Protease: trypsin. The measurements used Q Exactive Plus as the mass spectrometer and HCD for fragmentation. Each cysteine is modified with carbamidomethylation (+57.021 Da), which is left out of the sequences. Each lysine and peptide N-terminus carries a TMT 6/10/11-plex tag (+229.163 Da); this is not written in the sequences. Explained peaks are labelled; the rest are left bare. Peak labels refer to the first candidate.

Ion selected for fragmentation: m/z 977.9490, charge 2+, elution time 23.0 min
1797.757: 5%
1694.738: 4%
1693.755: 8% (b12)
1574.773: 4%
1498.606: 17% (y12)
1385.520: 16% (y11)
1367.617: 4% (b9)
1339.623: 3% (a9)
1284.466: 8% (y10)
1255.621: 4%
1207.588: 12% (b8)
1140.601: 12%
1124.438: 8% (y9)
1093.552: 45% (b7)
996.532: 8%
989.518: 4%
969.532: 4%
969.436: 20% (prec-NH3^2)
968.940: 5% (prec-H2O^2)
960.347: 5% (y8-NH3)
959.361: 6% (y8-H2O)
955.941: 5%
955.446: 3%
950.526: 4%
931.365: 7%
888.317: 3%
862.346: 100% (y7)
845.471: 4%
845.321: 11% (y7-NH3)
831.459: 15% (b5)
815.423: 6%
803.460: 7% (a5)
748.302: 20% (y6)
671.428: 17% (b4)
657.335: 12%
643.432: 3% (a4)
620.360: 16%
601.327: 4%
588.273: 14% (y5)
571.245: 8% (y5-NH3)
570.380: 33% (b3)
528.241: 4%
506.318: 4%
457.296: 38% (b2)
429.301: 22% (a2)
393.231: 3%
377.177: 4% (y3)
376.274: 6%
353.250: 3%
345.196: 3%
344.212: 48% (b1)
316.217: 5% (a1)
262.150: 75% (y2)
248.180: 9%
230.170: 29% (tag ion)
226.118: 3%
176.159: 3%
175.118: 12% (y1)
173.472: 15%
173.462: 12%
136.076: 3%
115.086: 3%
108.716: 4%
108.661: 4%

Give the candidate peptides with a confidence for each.
* NILTCFN[Deamidated]NCPNDSR (prob. 99%)

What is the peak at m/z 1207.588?
m/z 1207.588 is due to b8, that is, the first 8 residues (NILTCFNN), charge 1+.

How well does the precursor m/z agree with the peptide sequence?
Against the calculated m/z of 977.9511, the error is -2.1 ppm.

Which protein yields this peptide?
GPI anchored serine-threonine rich protein (CTHT_0046300, G0S9L3, Chaetomium thermophilum), residues 57 to 70.